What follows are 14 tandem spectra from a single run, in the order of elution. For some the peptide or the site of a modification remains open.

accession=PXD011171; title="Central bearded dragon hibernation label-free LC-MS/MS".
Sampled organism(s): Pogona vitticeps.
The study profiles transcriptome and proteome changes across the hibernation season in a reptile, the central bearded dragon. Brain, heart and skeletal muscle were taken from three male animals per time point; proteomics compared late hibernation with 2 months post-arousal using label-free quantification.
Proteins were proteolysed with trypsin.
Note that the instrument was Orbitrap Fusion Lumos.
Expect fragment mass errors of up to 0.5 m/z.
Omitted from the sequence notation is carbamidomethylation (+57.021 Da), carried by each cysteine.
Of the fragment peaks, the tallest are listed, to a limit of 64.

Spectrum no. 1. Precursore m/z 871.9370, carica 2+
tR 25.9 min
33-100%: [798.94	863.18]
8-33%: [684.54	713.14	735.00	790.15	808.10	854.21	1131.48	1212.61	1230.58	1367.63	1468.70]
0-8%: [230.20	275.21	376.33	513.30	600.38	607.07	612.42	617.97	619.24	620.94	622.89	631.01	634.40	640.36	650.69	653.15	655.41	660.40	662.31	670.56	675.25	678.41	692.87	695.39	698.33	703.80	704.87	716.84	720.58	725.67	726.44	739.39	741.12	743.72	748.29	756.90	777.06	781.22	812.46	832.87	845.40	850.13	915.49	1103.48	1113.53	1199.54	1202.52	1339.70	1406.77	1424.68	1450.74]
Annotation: 863.18 [prec-H2O++] | 798.94 [b14++] | 1367.63 [b12] | 1230.58 [b11] | 735.00 [b13++] | 1131.48 [b10] | 684.54 [b12++] | 713.14 [y12++] | 1212.61 [b11-H2O] | 1468.70 [b13] | 376.33 [y3] | 513.30 [y4] | 600.38 [y10++] | 756.90 [y13++] | 275.21 [y2] | 612.42 [y5] | 1339.70 [a12] | 1450.74 [b13-H2O] | 1113.53 [b10-H2O] | 1103.48 [a10] | 655.41 [b6-NH3]
Rank 1: ETSPEQRSSEVHTKK 0.99

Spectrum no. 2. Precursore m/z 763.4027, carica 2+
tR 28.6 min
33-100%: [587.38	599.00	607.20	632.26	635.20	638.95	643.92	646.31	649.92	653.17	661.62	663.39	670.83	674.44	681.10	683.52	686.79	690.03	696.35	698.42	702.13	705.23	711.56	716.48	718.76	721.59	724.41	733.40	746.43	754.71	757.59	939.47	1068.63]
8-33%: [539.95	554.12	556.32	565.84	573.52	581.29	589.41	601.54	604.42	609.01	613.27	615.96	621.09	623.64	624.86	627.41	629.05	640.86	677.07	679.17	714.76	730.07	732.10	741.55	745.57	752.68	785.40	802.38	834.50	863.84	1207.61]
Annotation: 754.71 [prec-H2O++] | 939.47 [y9] | 663.39 [y12++] | 674.44 [y7] | 1068.63 [y10] | 587.38 [b5] | 599.00 [y11++] | 724.41 [b6] | 802.38 [y8] | 604.42 [b11++] | 834.50 [b7-H2O] | 1207.61 [b11]
Rank 1: SLEKEHQGVQATAK 0.99

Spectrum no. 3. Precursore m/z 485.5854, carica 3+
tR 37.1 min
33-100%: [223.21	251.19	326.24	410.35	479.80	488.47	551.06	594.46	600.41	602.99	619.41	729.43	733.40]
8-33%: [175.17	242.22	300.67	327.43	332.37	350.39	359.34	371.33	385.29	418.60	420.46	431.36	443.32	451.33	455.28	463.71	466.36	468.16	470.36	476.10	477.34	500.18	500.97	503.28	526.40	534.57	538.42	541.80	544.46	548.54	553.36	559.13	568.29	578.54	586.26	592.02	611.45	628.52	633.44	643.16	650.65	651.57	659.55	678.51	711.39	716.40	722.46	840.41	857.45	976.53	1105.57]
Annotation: 479.80 [prec-H2O+++] | 619.41 [y5] | 733.40 [y6] | 488.47 [y4] | 602.99 [y10++] | 594.46 [b5] | 326.24 [y8+++] | 223.21 [a2] | 251.19 [b2] | 359.34 [y3] | 659.55 [y11++] | 722.46 [b6] | 553.36 [y9++] | 451.33 [a4] | 350.39 [b3] | 470.36 [y4-H2O] | 175.17 [y1] | 976.53 [y8] | 1105.57 [y9] | 716.40 [y6-NH3] | 431.36 [y7++]
Rank 1: HIVEDKNMELAR 0.99

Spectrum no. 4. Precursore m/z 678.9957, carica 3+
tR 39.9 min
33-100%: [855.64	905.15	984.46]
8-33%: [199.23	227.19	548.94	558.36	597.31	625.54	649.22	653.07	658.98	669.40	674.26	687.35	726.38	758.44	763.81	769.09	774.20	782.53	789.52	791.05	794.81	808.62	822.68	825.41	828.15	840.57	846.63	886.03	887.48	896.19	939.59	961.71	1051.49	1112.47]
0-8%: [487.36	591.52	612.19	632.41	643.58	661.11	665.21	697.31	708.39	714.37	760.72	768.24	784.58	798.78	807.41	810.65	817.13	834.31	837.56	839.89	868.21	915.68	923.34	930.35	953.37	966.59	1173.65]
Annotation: 905.15 [y16++] | 984.46 [y9] | 855.64 [y15++] | 791.05 [y14++] | 726.38 [y13++] | 199.23 [a2] | 961.71 [y17++] | 227.19 [b2] | 758.44 [y7 or a7] | 625.54 [y11++] | 1112.47 [y10] | 687.35 [y6] | 558.36 [y5] | 1051.49 [b9] | 887.48 [y8] | 669.40 [y6-H2O] | 923.34 [b8] | 487.36 [y4]
Rank 1: LLVEESDHQPEAEASQPR 0.99

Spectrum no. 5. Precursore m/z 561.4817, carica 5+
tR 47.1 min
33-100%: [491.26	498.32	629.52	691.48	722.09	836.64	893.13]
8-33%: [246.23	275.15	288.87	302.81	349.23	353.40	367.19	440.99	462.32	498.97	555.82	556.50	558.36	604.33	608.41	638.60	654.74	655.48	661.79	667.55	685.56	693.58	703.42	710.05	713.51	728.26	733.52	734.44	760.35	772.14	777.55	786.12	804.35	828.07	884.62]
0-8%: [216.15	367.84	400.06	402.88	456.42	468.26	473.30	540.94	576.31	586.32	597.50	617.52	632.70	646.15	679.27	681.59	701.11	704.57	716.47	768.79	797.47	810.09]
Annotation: 629.52 [y10++] | 722.09 [y12++] | 836.64 [y14++] | 691.48 [y18+++] | 498.32 [y8++] | 893.13 [y15++] | 491.26 [b4] | 734.44 [y19+++] | 555.82 [y9++] | 604.33 [b5] | 462.32 [y4] | 246.23 [b4++] | 786.12 [y13++] | 367.19 [b6++] | 440.99 [y7++] | 693.58 [y11++] | 275.15 [b2] | 349.23 [y3] | 710.05 [b13++] | 302.81 [b5++] | 804.35 [b7] | 473.30 [b4-H2O] | 617.52 [b11++] | 586.32 [b5-H2O] | 576.31 [a5] | 402.88 [b7++] | 681.59 [b12++]
Rank 1: HHTDLEASKITQGQFDDRYVLSSR 0.99

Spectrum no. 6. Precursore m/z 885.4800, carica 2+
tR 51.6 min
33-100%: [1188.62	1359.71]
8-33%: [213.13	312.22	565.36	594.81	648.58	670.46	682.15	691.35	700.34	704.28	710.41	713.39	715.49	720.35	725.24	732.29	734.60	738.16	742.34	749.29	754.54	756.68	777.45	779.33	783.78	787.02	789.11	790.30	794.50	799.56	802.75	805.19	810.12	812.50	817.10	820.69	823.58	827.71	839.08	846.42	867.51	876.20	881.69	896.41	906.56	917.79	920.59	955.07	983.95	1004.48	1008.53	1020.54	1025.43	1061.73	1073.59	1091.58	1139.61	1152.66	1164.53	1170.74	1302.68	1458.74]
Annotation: 1188.62 [y11] | 1359.71 [y13] | 213.13 [b2] | 1020.54 [y9] | 1302.68 [y12] | 906.56 [y8] | 312.22 [b3] | 1091.58 [y10] | 1458.74 [y14] | 594.81 [y11++] | 1073.59 [y10-H2O] | 846.42 [b9-H2O] | 691.35 [y6] | 565.36 [b6-NH3]
Rank 1: VIVVGNPANTNCLIASK 0.99

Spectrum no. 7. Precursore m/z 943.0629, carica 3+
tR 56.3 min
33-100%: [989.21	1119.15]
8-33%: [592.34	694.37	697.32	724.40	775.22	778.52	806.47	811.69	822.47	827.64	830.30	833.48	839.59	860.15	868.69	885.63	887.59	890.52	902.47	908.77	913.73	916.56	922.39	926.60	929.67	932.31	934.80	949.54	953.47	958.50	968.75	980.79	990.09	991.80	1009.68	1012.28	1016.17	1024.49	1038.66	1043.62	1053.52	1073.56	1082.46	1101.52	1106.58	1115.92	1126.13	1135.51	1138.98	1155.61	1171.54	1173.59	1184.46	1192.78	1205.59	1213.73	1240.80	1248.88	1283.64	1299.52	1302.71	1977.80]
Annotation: 989.21 [y15++] | 1024.49 [y8] | 1171.54 [y9] | 1038.66 [y16++] | 953.47 [y7] | 1299.52 [y10] | 822.47 [y6] | 833.48 [b7-H2O or y19+++] | 694.37 [y5] | 592.34 [b5] | 902.47 [b14++]
Rank 1: DSQNFCVPCYEKQFAMQCVQCK 0.99

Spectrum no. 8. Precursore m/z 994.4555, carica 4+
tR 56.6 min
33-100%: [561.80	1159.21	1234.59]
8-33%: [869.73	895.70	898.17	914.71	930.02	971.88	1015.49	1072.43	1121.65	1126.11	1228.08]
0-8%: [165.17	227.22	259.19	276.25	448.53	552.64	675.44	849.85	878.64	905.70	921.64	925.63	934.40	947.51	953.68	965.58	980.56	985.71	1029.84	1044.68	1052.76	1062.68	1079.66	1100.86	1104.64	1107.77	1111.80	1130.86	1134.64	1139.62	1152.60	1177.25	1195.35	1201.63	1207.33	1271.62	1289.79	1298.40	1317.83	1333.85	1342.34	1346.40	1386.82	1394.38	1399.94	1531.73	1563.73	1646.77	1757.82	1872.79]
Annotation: 971.88 [y16++] | 914.71 [y15++ or b8-H2O] | 1121.65 [y9] | 1015.49 [y26+++] | 1228.08 [y32-H2O+++] | 895.70 [y7] | 276.25 [b2] | 1104.64 [y9-NH3] | 1029.84 [y17++] | 1107.77 [y19++] | 448.53 [y7++] | 1531.73 [b27-H2O++] | 1333.85 [y23-H2O++] | 259.19 [b2-NH3] | 1044.68 [b9-NH3] | 675.44 [y11++]
Rank 1: FQPEPYGLEDDNRSLGVDDEGYELDPEYSTVNRR 0.90

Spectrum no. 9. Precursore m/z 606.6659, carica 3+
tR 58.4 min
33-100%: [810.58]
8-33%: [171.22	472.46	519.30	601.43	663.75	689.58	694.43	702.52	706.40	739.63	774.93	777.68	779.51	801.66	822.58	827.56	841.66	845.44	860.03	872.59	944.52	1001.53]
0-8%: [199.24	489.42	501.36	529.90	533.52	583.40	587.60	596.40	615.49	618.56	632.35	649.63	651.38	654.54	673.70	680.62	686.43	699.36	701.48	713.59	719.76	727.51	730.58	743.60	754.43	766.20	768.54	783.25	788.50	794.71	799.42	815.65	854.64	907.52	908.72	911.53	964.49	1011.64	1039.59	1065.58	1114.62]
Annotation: 810.58 [y14++] | 774.93 [y13++] | 860.03 [y15++] | 739.63 [y12++] | 171.22 [a2 or b4++] | 801.66 [y14-H2O++] | 779.51 [y6] | 822.58 [b15++] | 519.30 [y4] | 199.24 [b2] | 1039.59 [b10] | 911.53 [b9] | 632.35 [y5] | 596.40 [b6] | 907.52 [y7]
Rank 1: VVAAVRESVQFLESQR 0.99

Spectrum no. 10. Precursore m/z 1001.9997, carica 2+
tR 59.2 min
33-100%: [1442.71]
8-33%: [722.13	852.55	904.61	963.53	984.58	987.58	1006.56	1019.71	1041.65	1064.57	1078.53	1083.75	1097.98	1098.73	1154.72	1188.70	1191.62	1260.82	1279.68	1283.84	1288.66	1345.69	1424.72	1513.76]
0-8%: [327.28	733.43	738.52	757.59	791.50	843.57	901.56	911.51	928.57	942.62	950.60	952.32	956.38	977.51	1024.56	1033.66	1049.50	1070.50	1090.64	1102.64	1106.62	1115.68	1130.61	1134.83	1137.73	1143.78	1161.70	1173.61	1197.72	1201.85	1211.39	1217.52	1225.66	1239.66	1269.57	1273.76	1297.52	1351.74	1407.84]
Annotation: 1442.71 [y13] | 963.53 [y8] | 1345.69 [y12] | 722.13 [y13++] | 1078.53 [y9] | 1288.66 [y11] | 1513.76 [y14] | 1424.72 [y13-H2O] | 1191.62 [y10] | 1173.61 [y10-H2O] | 733.43 [y6] | 757.59 [y14++]
Rank 1: VLNYAPGPLDTEMQEVAR 0.99

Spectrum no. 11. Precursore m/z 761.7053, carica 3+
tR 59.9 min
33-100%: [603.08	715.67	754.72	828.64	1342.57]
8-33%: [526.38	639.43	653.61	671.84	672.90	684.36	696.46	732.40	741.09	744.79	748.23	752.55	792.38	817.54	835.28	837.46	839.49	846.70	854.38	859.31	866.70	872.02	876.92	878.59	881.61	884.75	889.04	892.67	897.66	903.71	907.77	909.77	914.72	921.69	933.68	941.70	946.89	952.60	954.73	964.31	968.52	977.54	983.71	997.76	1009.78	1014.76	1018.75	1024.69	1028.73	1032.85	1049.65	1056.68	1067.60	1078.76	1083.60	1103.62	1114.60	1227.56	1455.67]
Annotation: 1342.57 [b11] | 828.64 [y8] | 715.67 [y7] | 952.60 [b8] | 881.61 [b7] | 752.55 [b6] | 1067.60 [b9] | 639.43 [b5] | 941.70 [y9] | 1455.67 [b12] | 1056.68 [y10] | 1049.65 [b9-H2O] | 671.84 [b11++] | 1227.56 [b10] | 526.38 [b4]
Rank 1: LDCHILEADCDILIPAASEK 0.99

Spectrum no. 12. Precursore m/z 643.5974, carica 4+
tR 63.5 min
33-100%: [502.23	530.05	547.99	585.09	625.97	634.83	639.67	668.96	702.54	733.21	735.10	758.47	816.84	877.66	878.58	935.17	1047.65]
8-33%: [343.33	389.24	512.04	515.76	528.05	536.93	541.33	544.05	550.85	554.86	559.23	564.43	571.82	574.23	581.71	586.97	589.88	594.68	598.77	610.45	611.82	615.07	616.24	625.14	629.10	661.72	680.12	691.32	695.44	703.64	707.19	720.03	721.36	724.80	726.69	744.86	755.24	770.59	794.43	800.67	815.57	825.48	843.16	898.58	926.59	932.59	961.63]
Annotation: 935.17 [y17++] | 702.54 [y6] | 758.47 [y21+++] | 502.23 [y4] | 1047.65 [y9] | 843.16 [y15++] | 616.24 [b12++] | 703.64 [y6 13C] | 389.24 [y3] | 932.59 [y8]
Rank 1: QGIAPVHLASQEGHVDMVSLLLTR 0.99

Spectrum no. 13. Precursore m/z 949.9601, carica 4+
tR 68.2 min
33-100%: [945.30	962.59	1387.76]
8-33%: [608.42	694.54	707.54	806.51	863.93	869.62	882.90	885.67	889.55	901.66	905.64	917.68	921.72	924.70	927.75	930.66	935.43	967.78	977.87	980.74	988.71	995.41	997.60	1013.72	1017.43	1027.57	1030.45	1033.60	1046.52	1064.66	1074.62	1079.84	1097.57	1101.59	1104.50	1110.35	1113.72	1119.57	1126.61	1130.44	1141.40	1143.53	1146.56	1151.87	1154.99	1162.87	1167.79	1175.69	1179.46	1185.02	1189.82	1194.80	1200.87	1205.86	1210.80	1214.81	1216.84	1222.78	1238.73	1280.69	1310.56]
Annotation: 945.30 [prec-H2O++++] | 962.59 [y9] | 1387.76 [y13] | 1027.57 [b19++] | 927.75 [b17++] | 806.51 [y7] | 1175.69 [y11] | 905.64 [y8] | 707.54 [y6] | 1074.62 [y20++] | 1205.86 [b22++] | 608.42 [y5] | 694.54 [y13++] | 1141.40 [b21++] | 1030.45 [b9]
Rank 1: NVQAEEMVEFSSGLKGM[+15.9949]SLNLEPDNVGVVVFGNDR 0.45 / NVQAEEM[+15.9949]VEFSSGLKGMSLNLEPDNVGVVVFGNDR 0.40
Localization is not certain.

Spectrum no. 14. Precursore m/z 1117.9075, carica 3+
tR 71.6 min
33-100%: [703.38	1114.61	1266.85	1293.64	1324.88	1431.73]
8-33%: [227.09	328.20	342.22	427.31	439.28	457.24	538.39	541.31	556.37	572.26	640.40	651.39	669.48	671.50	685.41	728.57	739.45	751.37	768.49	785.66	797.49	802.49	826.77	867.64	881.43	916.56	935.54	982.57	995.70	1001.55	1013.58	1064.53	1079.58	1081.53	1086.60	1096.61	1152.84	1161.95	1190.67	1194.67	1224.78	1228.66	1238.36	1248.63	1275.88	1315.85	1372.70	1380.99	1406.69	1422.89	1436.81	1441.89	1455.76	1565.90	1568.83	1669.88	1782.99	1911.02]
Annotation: 703.38 [y6] | 1114.61 [y10 or b10] | 1324.88 [b12] | 1266.85 [b23-H2O++] | 1911.02 [b17] | 1568.83 [b14] | 1001.55 [b9] | 802.49 [y7] | 1782.99 [b16] | 1455.76 [b13] | 1096.61 [b10-H2O or y10-H2O] | 1275.88 [b23++] | 671.50 [b6] | 685.41 [y6-H2O] | 1441.89 [y13] | 1086.60 [a10] | 728.57 [b13++] | 1194.67 [b11-NH3] | 995.70 [b18-H2O++] | 1669.88 [b15]
Rank 1: TPKGWTSENIPIMITIQPTEVNVVPETEDL 0.85 / anything else 0.15